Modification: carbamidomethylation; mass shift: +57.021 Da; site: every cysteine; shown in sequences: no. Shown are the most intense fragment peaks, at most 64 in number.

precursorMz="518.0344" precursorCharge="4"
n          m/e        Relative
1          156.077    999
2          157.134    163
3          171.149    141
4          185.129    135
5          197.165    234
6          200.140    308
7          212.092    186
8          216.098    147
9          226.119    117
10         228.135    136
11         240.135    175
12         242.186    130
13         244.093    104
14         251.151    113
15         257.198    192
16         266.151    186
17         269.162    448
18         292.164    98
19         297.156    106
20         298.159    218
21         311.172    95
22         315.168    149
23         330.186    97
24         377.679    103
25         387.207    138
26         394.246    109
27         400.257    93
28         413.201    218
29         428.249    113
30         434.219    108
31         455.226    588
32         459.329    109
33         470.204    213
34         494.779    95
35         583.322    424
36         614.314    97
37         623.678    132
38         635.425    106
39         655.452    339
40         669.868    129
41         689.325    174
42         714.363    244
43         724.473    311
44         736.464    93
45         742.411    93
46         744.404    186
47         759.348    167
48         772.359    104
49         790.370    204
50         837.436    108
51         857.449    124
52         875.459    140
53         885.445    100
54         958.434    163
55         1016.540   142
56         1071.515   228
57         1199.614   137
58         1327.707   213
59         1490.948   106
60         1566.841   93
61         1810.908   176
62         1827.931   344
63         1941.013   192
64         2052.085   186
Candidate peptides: {"KLNEEKKKIDEMKGELH": "near certain"}
PTMs: none
Elemental formula: C89H153N25O29S
Cleavages seen: 13 of 16
From protein: Probable U3 small nucleolar RNA-associated protein 11 (C16C10.2, Q09462)
Protein positions: 112-128
Species: Caenorhabditis elegans
Residues the ladder does not order: D10-E11, G14-E15
Explained peaks:
mz,ion
156.08,y1
200.14,int(LN-CO)
216.10,int(NE-CO)
228.14,int(LN)
242.19,b2
244.09,int(NE)
251.15,y2-H2O
257.20,int(KK)
269.16,y2
292.16,y5++
297.16,int(KGE-H2O)
315.17,int(KGE)
413.20,y7-H2O++
428.25,int(KGEL)
455.23,y4
583.32,y5
614.31,b5
669.87,b11-NH3++
714.36,y6
742.41,b6
857.45,y14++
958.43,y8
1071.52,y9
1199.61,y10
1327.71,y11
1566.84,y13-H2O
1810.91,y15-NH3
1827.93,y15
1941.01,y16

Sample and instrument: Biological source: Caenorhabditis elegans. Sample conditions: strain: syp-4::ha(ie29); gfp::cosa-1(meIs8); genotype: HA-tagged SYP-4, GFP-tagged COSA-1; material: meiotic nuclei from germline; time: young adult (48 hours after L1); medium: peptone-enriched nematode growth medium with E. coli OP50; treatment: bait: anti-HA antibody (SYP-4::HA); extract: anti-HA immunoprecipitation, in-gel digestion. Protein digestion was performed with chymotrypsin.